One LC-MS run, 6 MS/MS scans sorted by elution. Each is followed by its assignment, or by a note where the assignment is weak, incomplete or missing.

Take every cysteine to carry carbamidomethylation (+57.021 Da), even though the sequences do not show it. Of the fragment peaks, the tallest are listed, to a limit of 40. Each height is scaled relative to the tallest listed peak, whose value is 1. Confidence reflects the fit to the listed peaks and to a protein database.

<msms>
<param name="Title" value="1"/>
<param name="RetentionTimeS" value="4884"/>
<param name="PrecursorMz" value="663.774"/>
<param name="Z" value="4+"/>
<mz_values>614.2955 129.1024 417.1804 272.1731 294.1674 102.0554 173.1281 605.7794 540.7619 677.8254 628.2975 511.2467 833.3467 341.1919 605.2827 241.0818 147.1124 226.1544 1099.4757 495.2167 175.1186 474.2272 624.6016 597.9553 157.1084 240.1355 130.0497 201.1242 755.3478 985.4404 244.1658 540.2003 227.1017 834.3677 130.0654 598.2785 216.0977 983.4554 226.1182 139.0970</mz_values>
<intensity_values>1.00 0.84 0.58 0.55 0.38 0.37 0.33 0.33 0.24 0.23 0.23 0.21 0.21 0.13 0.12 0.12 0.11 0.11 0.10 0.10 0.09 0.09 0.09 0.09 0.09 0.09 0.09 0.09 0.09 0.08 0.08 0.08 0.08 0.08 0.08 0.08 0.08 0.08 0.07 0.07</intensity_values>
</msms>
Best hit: RHPPDDDLSQDS(+79.97)PEQEASKS(+79.97)PR as its M+1 isotope
Match probability: 0.45
Competing matches: RHPPDDDLSQDSPEQEAS(+79.97)KS(+79.97)PR as its M+1 isotope, probability 0.10; RHPPDDDLS(+79.97)QDSPEQEASKS(+79.97)PR as its M+1 isotope, probability 0.10; something unlisted, probability 0.35
Precursor neutral mass: 2651.067 Da (M+1 peak)
Labelled peaks, taking the likeliest candidate: 175.1186 (y1); 272.1731 (y2); 540.2003 (y13³⁺); 294.1674 (b2); 833.3467 (b7); 417.1804 (b7²⁺); 157.1084 (y1-H2O); 341.1919 (y3-H3PO4); 102.0554 (imm E)

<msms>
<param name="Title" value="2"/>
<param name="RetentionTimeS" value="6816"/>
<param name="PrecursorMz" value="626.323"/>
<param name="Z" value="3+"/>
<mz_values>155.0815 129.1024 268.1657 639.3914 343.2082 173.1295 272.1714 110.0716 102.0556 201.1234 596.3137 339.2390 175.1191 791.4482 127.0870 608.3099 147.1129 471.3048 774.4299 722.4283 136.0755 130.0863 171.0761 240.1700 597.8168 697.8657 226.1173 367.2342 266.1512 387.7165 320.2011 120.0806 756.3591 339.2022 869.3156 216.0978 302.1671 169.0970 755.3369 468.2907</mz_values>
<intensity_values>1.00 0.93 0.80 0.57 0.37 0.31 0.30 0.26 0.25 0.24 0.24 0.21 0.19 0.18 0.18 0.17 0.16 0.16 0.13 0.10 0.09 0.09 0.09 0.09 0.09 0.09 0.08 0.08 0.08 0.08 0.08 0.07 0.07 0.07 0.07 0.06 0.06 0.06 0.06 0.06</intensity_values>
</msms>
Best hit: PGLVTVTSSQST(+79.97)PAKAPR
Match probability: 0.70
Competing matches: PGLVTVTSSQS(+79.97)TPAKAPR, probability 0.10; PGLVTVTS(+79.97)SQSTPAKAPR, probability 0.05; PGLVTVTSS(+79.97)QSTPAKAPR, probability 0.05
Source protein: Denticleless protein homolog (DTL, Q9NZJ0)
Protein positions: 418-435
Precursor neutral mass: 1875.947 Da
Labelled peaks, taking the likeliest candidate: 175.1191 (y1); 272.1714 (y2); 343.2082 (y3); 471.3048 (y4); 639.3914 (y6); 320.2011 (y6²⁺); 155.0815 (b2); 268.1657 (b3); 367.2342 (b4); 722.4283 (y7-H3PO4); 127.0870 (a2); 240.1700 (a3); 339.2390 (a4); 169.0970 (internal PA); 173.1295 (internal VT-CO); 201.1234 (internal VT); 216.0978 (internal SQ)

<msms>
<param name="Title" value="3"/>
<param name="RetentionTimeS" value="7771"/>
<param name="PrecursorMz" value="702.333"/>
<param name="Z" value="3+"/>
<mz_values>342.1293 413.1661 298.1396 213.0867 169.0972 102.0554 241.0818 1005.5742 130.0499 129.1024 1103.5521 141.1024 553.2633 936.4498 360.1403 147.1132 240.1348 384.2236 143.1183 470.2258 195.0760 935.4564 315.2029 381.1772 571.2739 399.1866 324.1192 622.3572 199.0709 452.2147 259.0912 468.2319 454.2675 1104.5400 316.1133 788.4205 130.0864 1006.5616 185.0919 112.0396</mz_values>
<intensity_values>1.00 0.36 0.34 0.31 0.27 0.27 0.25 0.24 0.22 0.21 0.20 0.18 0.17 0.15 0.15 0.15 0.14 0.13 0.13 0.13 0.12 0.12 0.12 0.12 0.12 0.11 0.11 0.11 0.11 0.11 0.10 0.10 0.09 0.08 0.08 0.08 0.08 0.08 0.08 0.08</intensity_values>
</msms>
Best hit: EGEDGDQPTTPPKPLKTS(+79.97)K
Match probability: 0.55
Competing matches: something unlisted, probability 0.45
Precursor neutral mass: 2103.977 Da
Labelled peaks: 147.1132 (y1); 316.1133 (b3); 129.1024 (y1-H2O); 130.0864 (y1-NH3); 102.0554 (a1)

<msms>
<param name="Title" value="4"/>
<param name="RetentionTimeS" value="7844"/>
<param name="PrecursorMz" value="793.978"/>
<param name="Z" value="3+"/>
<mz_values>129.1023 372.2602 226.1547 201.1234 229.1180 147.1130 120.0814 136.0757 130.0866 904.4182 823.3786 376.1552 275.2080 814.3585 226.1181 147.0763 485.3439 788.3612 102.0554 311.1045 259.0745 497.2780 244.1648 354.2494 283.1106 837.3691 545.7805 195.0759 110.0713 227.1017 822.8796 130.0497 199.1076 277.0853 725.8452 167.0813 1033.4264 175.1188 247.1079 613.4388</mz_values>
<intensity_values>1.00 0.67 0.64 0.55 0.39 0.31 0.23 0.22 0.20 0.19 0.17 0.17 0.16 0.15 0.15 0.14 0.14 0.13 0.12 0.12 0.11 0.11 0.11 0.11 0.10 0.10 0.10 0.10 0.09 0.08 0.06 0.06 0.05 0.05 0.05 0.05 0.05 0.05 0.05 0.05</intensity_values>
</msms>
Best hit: VEM(+15.99)YS(+79.97)GS(+79.97)DDDDDFNKLPKK as its M+1 isotope
Match probability: 0.75
Competing matches: VEM(+15.99)Y(+79.97)SGS(+79.97)DDDDDFNKLPKK as its M+1 isotope, probability 0.10
Source protein: Eukaryotic translation initiation factor 5B (EIF5B, O60841)
Protein positions: 131-149
Precursor neutral mass: 2378.912 Da (M+1 peak)
Labelled peaks, taking the likeliest candidate: 147.1130 (y1); 275.2080 (y2); 372.2602 (y3); 485.3439 (y4); 613.4388 (y5); 229.1180 (b2); 376.1552 (b3); 129.1023 (y1-H2O); 130.0866 (y1-NH3); 354.2494 (y3-H2O); 788.3612 (y14-H3PO4²⁺); 201.1234 (a2); 226.1547 (internal PK); 259.0745 (internal EM(+15.99)-H2O); 277.0853 (internal EM(+15.99)); 283.1106 (internal M(+15.99)Y-CO); 311.1045 (internal M(+15.99)Y); 102.0554 (imm E); 120.0814 (imm F); 136.0757 (imm Y)

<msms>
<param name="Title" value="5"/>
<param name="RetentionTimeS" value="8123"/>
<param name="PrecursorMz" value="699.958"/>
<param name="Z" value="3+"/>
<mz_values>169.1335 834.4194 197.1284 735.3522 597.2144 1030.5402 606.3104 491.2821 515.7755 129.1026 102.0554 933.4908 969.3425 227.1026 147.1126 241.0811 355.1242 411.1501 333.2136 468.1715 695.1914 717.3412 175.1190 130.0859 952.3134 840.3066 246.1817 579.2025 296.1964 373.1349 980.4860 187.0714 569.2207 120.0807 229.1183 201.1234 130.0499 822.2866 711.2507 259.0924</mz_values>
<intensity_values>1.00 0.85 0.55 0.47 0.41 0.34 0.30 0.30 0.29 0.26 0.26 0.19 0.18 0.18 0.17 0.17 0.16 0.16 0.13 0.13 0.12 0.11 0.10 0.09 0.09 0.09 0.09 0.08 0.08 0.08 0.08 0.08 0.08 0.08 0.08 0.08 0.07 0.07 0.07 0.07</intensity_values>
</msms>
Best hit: EENPES(+79.97)DGEPVVEDGTSVK as its M+1 isotope
Match probability: 0.99
Source protein: Golgin subfamily A member 4 (GOLGA4, Q13439)
Protein positions: 261-279
Precursor neutral mass: 2096.852 Da (M+1 peak)
Labelled peaks: 147.1126 (y1); 246.1817 (y2); 333.2136 (y3); 491.2821 (y5); 606.3104 (y6); 735.3522 (y7); 834.4194 (y8); 933.4908 (y9); 1030.5402 (y10); 515.7755 (y10²⁺); 259.0924 (b2); 373.1349 (b3); 129.1026 (y1-H2O); 130.0859 (y1-NH3); 717.3412 (y7-H2O); 241.0811 (b2-H2O); 355.1242 (b3-H2O); 840.3066 (b8-H3PO4); 969.3425 (b9-H3PO4); 102.0554 (a1); 169.1335 (internal PV-CO); 187.0714 (internal GE); 197.1284 (internal PV); 201.1234 (internal VE-CO); 227.1026 (internal PE); 229.1183 (internal VE); 296.1964 (internal PVV); 695.1914 (internal PES(+79.97)DGE)

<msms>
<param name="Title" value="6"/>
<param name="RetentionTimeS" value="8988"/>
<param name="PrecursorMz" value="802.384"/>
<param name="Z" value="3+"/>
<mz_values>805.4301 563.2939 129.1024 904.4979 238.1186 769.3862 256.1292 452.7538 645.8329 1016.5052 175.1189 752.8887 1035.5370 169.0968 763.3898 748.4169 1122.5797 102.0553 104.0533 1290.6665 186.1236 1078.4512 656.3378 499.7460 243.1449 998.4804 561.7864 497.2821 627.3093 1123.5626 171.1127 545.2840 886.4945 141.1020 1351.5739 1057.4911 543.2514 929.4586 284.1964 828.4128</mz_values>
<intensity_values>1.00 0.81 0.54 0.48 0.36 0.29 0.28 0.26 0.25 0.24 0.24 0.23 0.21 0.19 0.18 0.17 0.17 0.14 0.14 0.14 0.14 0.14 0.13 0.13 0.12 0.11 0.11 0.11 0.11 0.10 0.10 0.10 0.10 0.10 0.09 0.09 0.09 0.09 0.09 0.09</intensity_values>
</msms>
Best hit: SRTES(+79.97)ITATSPASMVGGKPGSFR as its M+1 isotope
Match probability: 0.45
Competing matches: S(+79.97)RTESITATSPASMVGGKPGSFR as its M+1 isotope, probability 0.25; SRT(+79.97)ESITATSPASMVGGKPGSFR as its M+1 isotope, probability 0.15; SRTESITATS(+79.97)PASMVGGKPGSFR as its M+1 isotope, probability 0.10
Source protein: Insulin receptor substrate 1 (IRS1, P35568)
Protein positions: 303-325
Precursor neutral mass: 2404.130 Da (M+1 peak)
Labelled peaks, taking the likeliest candidate: 175.1189 (y1); 563.2939 (y5); 748.4169 (y7); 805.4301 (y8); 904.4979 (y9); 452.7538 (y9²⁺); 1035.5370 (y10); 1122.5797 (y11); 561.7864 (y11²⁺); 1290.6665 (y13); 645.8329 (y13²⁺); 998.4804 (b20²⁺); 545.2840 (y5-H2O); 886.4945 (y9-H2O); 543.2514 (b5-H3PO4); 656.3378 (b6-H3PO4); 828.4128 (b8-H3PO4); 929.4586 (b9-H3PO4); 1016.5052 (b10-H3PO4); 1351.5739 (b13-H2O); 769.3862 (p-H3PO4³⁺); 141.1020 (internal PA-CO); 169.0968 (internal PA); 186.1236 (internal GK); 238.1186 (internal SPA-H2O); 243.1449 (internal GGK); 256.1292 (internal SPA); 102.0553 (imm E); 104.0533 (imm M)

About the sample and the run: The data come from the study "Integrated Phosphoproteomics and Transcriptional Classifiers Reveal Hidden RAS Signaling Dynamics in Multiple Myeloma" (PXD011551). Organism of origin: Homo sapiens. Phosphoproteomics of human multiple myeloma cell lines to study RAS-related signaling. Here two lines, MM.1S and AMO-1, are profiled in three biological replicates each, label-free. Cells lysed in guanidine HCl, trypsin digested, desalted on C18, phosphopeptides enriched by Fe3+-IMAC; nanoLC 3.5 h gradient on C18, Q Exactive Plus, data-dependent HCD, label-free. Recorded for this sample: health: multiple myeloma; strain: AMO-1; extract: phosphopeptide enrichment (Fe3+-IMAC). For digestion, trypsin was used. The measurements used Q Exactive Plus as the mass spectrometer and HCD for fragmentation.